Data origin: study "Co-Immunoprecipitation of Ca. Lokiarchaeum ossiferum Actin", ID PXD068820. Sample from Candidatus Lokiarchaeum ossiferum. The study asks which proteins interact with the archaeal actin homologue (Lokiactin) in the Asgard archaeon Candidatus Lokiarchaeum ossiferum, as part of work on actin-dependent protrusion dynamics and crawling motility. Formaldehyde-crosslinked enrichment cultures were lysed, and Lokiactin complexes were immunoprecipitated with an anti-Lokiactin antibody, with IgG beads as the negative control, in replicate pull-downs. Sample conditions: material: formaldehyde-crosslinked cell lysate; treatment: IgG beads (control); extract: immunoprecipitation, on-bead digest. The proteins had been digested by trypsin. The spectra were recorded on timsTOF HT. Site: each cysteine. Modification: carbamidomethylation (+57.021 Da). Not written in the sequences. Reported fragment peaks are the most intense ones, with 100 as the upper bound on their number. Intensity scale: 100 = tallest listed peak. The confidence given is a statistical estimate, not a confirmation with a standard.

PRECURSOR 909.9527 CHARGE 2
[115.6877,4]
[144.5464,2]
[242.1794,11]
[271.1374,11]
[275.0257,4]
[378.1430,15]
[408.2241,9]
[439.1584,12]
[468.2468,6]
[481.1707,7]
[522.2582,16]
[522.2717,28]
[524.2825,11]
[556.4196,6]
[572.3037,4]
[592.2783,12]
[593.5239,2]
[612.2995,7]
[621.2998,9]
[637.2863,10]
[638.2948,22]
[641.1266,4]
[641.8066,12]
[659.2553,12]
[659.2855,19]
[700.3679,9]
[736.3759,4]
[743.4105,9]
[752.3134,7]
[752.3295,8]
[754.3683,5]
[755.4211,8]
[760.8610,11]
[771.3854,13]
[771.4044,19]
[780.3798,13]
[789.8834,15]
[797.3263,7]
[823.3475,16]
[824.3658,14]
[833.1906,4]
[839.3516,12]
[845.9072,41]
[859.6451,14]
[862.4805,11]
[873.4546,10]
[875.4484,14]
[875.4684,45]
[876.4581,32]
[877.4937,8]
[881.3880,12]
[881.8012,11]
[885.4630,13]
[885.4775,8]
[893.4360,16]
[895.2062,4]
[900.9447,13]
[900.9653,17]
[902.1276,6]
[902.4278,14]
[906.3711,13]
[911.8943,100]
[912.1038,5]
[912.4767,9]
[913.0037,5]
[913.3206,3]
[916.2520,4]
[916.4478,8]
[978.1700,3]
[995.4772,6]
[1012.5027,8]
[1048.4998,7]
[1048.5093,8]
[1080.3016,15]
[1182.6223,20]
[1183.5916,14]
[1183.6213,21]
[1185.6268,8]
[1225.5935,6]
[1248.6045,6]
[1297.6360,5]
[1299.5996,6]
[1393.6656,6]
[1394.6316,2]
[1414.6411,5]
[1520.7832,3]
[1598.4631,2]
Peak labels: y3 408.2241, b4-NH3 468.2468, y4 522.2717, b5 572.3037, y5 637.2863, b6 700.3679, a7 743.4105, y6 752.3134, b7-NH3 754.3683, b7 771.4044, y7 823.3475, y15 2+ 845.9072, p-H2O 2+ 900.9447, y9 1048.5093, b11 1182.6223, b11 iso1 1183.6213, b12 1297.6360, b13-H2O 1393.6656, b13-NH3 1394.6316
What it could be:
  KLNESQAPKADN[Deamidated]NFNK	0.98
Modifications: deamidation on N12
Formula: C77H123N23O28
Error: +0.0 ppm
Explained intensity: 24%
Bond coverage: 9 of 15
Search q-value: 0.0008
Source protein: Immunoglobulin G-binding protein A (spa, P38507)
Protein's organism: Staphylococcus aureus
Stretches of unproven order: L2-S5, P8-K9, F14-K16